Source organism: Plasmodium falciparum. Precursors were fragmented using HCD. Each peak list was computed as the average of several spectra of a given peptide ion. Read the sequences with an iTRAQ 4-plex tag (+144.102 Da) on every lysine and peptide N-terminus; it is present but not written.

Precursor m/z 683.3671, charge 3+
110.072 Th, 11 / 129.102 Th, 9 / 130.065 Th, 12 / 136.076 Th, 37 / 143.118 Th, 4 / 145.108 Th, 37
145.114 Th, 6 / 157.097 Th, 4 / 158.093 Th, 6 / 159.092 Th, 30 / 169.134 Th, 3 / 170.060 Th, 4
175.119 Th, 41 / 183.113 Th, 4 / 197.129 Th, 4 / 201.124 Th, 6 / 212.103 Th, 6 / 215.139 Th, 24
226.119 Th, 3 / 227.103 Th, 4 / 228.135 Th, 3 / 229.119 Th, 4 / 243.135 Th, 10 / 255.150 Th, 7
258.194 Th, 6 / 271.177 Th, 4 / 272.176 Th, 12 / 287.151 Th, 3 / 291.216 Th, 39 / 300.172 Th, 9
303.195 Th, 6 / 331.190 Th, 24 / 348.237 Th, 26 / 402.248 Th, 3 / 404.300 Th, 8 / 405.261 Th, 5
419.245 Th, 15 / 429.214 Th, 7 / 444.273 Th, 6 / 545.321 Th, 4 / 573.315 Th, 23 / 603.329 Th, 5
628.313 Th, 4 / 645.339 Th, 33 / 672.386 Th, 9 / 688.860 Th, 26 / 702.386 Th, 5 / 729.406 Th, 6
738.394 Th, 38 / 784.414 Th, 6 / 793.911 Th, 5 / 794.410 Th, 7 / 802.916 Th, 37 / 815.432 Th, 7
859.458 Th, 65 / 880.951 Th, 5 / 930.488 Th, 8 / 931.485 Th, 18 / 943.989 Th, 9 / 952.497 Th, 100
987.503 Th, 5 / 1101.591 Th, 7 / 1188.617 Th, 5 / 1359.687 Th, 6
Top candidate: WLEVGNSGIFRPEMLR
Chance of being right: 99%
Other candidates: none found
Share of listed intensity explained: 63%
Bond coverage: 12 of 15
Matched peaks: 129.102 internal-VG-CO, 145.108 intact tag, 157.097 internal-VG, 158.093 y1-NH3, 159.092 immonium W, 175.119 y1, 201.124 internal-EV-CO, 215.139 internal-LE-CO, 227.103 internal-PE, 229.119 internal-EV, 243.135 internal-LE, 271.177 y2-NH3, 303.195 a1, 331.190 b1, 419.245 y3, 444.273 b2, 545.321 a3, 573.315 b3, 603.329 y10(2+), 628.313 y5-NH3, 645.339 y5, 672.386 b4, 688.860 y12(2+), 702.386 b11(2+), 729.406 b5, 738.394 y13(2+), 784.414 y6-NH3, 793.911 y14-H2O(2+), 794.410 y14-NH3(2+), 802.916 y14(2+), 815.432 b13(2+), 859.458 y15(2+), 880.951 b14(2+), 930.488 b7, 931.485 y7-NH3, 987.503 b8, 1101.591 y9-NH3, 1188.617 y10-NH3, 1359.687 y12-NH3